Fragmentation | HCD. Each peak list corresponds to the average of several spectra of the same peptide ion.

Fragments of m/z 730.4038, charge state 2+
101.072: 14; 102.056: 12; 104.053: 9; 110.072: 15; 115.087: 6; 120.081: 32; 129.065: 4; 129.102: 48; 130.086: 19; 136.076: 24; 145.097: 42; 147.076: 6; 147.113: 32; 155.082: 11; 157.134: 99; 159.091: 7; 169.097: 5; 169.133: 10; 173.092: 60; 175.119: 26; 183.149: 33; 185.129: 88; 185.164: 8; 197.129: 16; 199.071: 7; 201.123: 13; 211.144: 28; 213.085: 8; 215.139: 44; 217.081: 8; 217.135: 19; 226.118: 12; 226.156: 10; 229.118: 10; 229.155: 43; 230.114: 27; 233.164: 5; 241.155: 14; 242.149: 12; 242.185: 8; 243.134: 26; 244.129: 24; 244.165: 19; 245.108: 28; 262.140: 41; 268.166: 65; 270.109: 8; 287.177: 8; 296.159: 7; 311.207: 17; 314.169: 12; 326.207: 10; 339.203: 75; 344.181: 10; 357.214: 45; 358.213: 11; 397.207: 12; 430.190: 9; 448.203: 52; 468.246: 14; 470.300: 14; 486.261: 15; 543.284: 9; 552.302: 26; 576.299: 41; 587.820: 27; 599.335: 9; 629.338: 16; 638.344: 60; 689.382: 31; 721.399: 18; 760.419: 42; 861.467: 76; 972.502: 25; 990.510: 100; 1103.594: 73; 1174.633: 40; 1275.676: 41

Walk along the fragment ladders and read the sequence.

With a charge of 2+, the precursor at m/z 730.4038 amounts to 1458.793 Da as a neutral molecule.

The y series goes from the C-terminus, and its starting value is water plus a proton (19.018):
y1 147.113: +128.095 = K
y2 262.140: +115.027 = D
y? 448.203: +186.063 = possibly W, or A + D, or E + G (order not shown)
y? 576.299: +128.096 = K
y? 689.382: +113.083 = L/I
y? 760.419: +71.037 = A
y? 861.467: +101.048 = T
y? 990.510: +129.043 = E
y? 1103.594: +113.084 = L/I
y? 1174.633: +71.039 = A
y? 1275.676: +101.043 = T
Delta mass, final y ion to intact peptide (MH+): 184.12 = possibly A + L/I (order not shown)

b series read N-terminus first; origin at a proton (1.007):
b2 185.129: +184.122 = possibly A + L/I (order not shown)
b4 357.214: +172.085 = possibly A + T (order not shown)
b5 470.300: +113.086 = L/I
b6 599.335: +129.035 = E

Putting the steps together: <gap 184.122>TALETALK<gap 186.063>DK. This is not a full sequence. Read L as L or I.

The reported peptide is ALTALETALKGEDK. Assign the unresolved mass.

184.122 = AL (calculated 184.121)
186.063 = GE (calculated 186.064)
Peptide mass: 1458.793 Da (calculated).

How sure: near certain, 99%
Assigned peaks: y1 = 147.113, y2 = 262.140, y4 = 448.203, y5 = 576.299, y6 = 689.382, y7 = 760.419, y8 = 861.467, y9 = 990.510, y10 = 1103.594, y10^2 = 552.302, y11 = 1174.633, y11^2 = 587.820, y12 = 1275.676, y12^2 = 638.344, b2 = 185.129, b4 = 357.214, b5 = 470.300, b6 = 599.335, y1-H2O = 129.102, y1-NH3 = 130.086, y2-H2O = 244.129, y4-H2O = 430.190, y9-H2O = 972.502, y12-H2O^2 = 629.338, b3-H2O = 268.166, b4-H2O = 339.203, a2 = 157.134, parent-H2O^2 = 721.399, internal TA-CO = 145.097, internal TA-H2O = 155.082, internal TA = 173.092, internal LT-H2O = 197.129, internal LT = 215.139, internal LK = 242.185, internal LE = 243.134, internal ALE-H2O = 296.159, internal ALE = 314.169, internal LET = 344.181, E immonium = 102.056, b4 isotope = 358.213